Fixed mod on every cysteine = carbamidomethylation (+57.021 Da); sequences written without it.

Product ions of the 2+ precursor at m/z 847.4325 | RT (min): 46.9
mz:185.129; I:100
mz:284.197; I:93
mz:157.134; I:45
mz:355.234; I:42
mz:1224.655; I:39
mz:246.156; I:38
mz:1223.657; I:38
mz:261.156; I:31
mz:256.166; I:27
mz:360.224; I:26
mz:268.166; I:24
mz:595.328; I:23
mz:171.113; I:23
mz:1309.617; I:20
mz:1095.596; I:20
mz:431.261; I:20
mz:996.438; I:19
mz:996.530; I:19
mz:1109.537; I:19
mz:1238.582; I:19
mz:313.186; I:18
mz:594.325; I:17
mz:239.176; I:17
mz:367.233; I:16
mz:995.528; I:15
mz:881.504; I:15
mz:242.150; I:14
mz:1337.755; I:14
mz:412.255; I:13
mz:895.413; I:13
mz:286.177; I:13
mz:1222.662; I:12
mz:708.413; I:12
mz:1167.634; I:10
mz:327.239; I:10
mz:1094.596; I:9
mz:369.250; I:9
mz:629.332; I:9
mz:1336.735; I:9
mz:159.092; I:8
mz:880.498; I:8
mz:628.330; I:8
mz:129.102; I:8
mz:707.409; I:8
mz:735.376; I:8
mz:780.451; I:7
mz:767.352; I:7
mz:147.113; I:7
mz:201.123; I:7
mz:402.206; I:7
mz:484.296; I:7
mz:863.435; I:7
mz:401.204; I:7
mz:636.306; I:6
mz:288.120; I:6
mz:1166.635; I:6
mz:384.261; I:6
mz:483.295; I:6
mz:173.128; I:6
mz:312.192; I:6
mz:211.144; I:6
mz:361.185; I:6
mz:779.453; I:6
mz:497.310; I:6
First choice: ALTVAELTQQMFDAR, 0.99
Molecular formula: C73H120N20O24S
Theoretical neutral mass: 1692.8505 Da
Precursor error: -0.0 ppm
Intensity explained: 30%
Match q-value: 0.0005
Precursor neutral mass: 1692.850 Da
Peak labels:
  157.13 a(2)
  185.13 b(2)
  246.16 y(2)
  268.17 b(3)-H2O
  286.18 b(3)
  361.19 y(3)
  367.23 b(4)-H2O
  401.20 TVAE internal
  767.35 y(6)
  895.41 y(7)
  1109.54 y(9)
  1238.58 y(10)
  1309.62 y(11)

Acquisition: Proteins were proteolysed with trypsin. For these measurements the instrument was Q Exactive.